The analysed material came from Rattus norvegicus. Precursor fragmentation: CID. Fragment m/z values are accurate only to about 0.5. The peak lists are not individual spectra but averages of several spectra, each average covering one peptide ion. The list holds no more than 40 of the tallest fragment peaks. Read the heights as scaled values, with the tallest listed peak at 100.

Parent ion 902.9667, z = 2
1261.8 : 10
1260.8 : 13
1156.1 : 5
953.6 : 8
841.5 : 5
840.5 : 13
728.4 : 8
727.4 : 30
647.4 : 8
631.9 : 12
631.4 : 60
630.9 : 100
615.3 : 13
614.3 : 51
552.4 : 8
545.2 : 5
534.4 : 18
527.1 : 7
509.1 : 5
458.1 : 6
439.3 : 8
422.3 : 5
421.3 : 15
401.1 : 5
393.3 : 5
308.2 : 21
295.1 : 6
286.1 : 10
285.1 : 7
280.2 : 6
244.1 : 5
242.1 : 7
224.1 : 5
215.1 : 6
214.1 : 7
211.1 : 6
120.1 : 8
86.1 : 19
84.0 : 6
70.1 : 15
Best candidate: C[+39.9949]AADGSPPLLLLPENVR, 99%
Mods: cyclised carbamidomethylation on C1 | Calculated mass: 1803.9189 Da | Share of listed intensity explained: 58% | Protein: Low-density lipoprotein receptor-related protein 2 (Lrp2, P98158) | Location: 4049-4065
Matched peaks:
mz,ion
614.3,y5
727.4,y6
840.5,y7
953.6,y8
1260.8,y11
630.9,y11++
286.1,b3
401.1,b4
458.1,b5
545.2,b6
527.1,b6-H2O
70.1,immonium P
86.1,immonium L/I
615.3,y5 M+1
728.4,y6 M+1
841.5,y7 M+1
1261.8,y11 M+1